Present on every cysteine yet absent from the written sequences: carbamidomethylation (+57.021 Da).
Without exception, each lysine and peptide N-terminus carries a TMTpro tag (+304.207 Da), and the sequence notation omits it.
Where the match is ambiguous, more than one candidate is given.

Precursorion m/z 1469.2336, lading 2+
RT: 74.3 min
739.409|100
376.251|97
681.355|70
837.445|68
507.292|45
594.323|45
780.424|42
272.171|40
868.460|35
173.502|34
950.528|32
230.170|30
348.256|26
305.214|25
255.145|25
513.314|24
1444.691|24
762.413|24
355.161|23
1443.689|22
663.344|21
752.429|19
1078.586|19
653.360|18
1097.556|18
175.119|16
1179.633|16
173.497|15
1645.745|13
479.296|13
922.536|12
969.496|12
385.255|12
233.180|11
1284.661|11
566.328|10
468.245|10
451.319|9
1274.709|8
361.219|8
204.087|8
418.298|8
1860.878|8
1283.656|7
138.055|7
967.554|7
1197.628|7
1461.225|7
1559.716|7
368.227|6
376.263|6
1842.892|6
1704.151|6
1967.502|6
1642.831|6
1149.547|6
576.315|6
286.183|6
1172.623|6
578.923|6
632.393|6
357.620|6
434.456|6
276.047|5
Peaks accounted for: 175.119 = y1, 272.171 = y2, 385.255 = y3, 513.314 = y4, 739.409 = y6, 969.496 = y8, 1097.556 = y9, 1283.656 = y11, 1443.689 = y12, 1645.745 = y14, 376.251 = b1, 507.292 = b2, 594.323 = b3, 681.355 = b4, 780.424 = b5, 837.445 = b6, 950.528 = b7, 1078.586 = b8, 1179.633 = b9, 255.145 = y2-NH3, 368.227 = y3-NH3, 576.315 = b3-H2O, 663.344 = b4-H2O, 762.413 = b5-H2O, 1274.709 = b10-H2O, 348.256 = a1, 479.296 = a2, 566.328 = a3, 653.360 = a4, 752.429 = a5, 922.536 = a7, 355.161 = int. PEQ, 468.245 = int. PEQL, 305.214 = cleaved tag, 1284.661 = y11 13C, 1444.691 = y12 13C
ID: AMSSVGIQTISDCSVQTEPEQLPR - 99%
Modified residues: only the fixed ones
Error: -0.6 ppm
Matched intensity: 78%
Bonds covered: 19 of 23
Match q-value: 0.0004
Protein: Protein bassoon (Bsn, O88778)
Position in protein: 2654-2677
Taxon: Rattus norvegicus
Observed mass: 2936.453 Da
Order not fixed by the main ion series: S11-D12, S14-V15, T17-E18, P19-E20

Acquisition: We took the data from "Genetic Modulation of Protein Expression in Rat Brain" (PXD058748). In terms of species, the sample is from Rattus norvegicus. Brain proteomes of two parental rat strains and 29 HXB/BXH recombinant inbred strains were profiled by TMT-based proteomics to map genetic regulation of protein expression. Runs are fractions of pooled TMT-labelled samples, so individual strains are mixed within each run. Sample details: material: whole brain. Peptides were produced with trypsin as the protease. Spectra were acquired by HCD fragmentation; the instrument was Orbitrap Fusion.